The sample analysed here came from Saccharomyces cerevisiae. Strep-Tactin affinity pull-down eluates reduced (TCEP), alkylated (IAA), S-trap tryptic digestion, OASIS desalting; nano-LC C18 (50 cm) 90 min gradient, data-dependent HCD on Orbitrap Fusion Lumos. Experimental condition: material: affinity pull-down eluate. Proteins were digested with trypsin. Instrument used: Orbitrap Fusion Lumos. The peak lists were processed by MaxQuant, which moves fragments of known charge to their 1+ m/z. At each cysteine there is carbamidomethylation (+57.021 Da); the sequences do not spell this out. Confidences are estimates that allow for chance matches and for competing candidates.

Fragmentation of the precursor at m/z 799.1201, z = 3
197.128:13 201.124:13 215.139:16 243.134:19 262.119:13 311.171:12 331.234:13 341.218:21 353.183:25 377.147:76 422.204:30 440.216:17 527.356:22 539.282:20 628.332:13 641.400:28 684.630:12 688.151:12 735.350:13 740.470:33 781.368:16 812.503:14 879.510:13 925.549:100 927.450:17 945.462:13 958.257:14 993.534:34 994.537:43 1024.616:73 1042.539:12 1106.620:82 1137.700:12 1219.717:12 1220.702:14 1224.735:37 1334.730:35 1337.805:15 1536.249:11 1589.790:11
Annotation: 331.234: y3 +AIK; 527.356: y5 +PV; 641.400: y6 +N; 740.470: y7 +V; 925.549: y9 +NA; 1024.616: y10 +V; 1137.700: y11 +I; 1224.735: y12 +S; 243.134: b2 +EI; 628.332: b6; 945.462: b9 +SET; 353.183: b3-H2O; 440.216: b4-H2O; 539.282: b5-H2O; 927.450: b9-H2O; 215.139: a2; 197.128: int(PV); 201.124: int(IS); 311.171: int(VNP)
Top candidate: EIQSVASETLISIVNAVNPVAIK [0.99]
Matched intensity: 50%
Residues whose order the peaks leave open: E1-I2, Q3-A6, S7-T9, N15-A16, P19-V20, A21-K23